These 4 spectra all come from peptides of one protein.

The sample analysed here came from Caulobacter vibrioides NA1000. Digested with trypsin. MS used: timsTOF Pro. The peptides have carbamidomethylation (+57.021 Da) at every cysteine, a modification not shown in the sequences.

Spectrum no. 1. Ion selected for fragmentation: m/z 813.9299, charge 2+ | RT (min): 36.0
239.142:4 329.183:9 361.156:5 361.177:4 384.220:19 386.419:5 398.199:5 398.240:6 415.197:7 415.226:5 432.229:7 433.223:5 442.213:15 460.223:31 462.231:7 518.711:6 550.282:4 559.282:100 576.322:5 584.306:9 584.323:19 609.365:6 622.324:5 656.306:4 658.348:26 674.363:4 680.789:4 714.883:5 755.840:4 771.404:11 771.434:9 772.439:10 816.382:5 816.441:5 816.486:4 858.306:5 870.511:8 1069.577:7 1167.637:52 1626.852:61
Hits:
1. VTAGMPAQ[Deamidated]VIVPTGER, fairly confident, 95%
Fragment ions: {"361.177": "y(3)", "462.231": "y(4)", "559.282": "y(5)", "658.348": "y(6)", "771.434": "y(7)", "870.511": "y(8)", "1167.637": "y(11)", "584.323": "y(11)²⁺", "329.183": "b(4)", "460.223": "b(5)", "442.213": "b(5)-H2O", "432.229": "a(5)", "1626.852": "parent", "361.156": "internal-TAGM", "609.365": "internal-PAQ[Deamidated]VIV"}

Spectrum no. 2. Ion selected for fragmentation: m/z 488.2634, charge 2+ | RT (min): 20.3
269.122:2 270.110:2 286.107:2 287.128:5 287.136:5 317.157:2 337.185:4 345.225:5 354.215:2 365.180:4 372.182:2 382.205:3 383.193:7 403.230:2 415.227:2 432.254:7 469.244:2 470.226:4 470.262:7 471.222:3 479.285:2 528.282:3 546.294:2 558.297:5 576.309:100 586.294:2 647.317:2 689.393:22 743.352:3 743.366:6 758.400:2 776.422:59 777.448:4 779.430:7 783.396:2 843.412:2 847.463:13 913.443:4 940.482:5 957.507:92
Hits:
1. QASLSGSIGR, confident, 99%
Fragment ions: {"345.225": "y(3)", "432.254": "y(4)", "576.309": "y(6)", "689.393": "y(7)", "776.422": "y(8)", "847.463": "y(9)", "287.136": "b(3)", "415.227": "y(4)-NH3", "558.297": "y(6)-H2O", "269.122": "b(3)-H2O", "270.110": "b(3)-NH3", "382.205": "b(4)-H2O", "383.193": "b(4)-NH3", "469.244": "b(5)-H2O", "470.226": "b(5)-NH3", "783.396": "b(9)-H2O"}

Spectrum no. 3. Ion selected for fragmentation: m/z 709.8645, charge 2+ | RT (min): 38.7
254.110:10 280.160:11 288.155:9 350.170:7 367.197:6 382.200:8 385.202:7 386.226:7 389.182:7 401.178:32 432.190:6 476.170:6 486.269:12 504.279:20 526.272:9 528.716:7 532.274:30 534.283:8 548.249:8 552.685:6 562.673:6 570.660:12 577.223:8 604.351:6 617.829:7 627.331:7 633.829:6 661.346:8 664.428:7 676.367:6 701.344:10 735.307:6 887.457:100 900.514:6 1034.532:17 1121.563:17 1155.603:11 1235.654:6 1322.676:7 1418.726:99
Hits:
1. PSISFPADLTSQR, confident, 99%
Fragment ions: {"604.351": "y(5)", "887.457": "y(8)", "1034.532": "y(9)", "1121.563": "y(10)", "617.829": "y(11)²⁺", "661.346": "y(12)²⁺", "385.202": "b(4)", "532.274": "b(5)", "280.160": "b(3)-H2O", "367.197": "b(4)-H2O", "701.344": "parent-NH3²⁺", "1418.726": "parent", "288.155": "internal-SIS"}

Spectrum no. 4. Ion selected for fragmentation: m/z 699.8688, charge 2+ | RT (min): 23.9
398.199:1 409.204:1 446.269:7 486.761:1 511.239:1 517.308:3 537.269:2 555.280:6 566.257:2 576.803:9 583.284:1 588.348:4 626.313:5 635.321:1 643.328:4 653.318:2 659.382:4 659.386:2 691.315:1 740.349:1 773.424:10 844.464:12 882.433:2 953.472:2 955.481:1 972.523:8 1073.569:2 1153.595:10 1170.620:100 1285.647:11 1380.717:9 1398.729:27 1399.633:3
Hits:
1. LDPTQANAAAGITR, confident, 99%
Fragment ions: {"446.269": "y(4)", "517.308": "y(5)", "588.348": "y(6)", "659.382": "y(7)", "773.424": "y(8)", "844.464": "y(9)", "972.523": "y(10)", "486.761": "y(10)²⁺", "1073.569": "y(11)", "1170.620": "y(12)", "1285.647": "y(13)", "643.328": "y(13)²⁺", "555.280": "b(5)", "626.313": "b(6)", "740.349": "b(7)", "882.433": "b(9)", "953.472": "b(10)", "955.481": "y(10)-NH3", "1153.595": "y(12)-NH3", "576.803": "y(12)-H2O²⁺", "409.204": "b(4)-H2O", "537.269": "b(5)-H2O", "1398.729": "parent", "398.199": "internal-PTQA", "583.284": "internal-PTQANA"}

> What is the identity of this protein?
Membrane fusion protein (MFP) family protein (rsaE, A0A0H3C6E1).

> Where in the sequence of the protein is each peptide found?
LDPTQANAAAGITR (87-100), PSISFPADLTSQR (121-133), QASLSGSIGR (219-228), VTAGMPAQVIVPTGER (400-415).

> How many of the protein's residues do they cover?
covered=53; length=436 residues; coverage=12%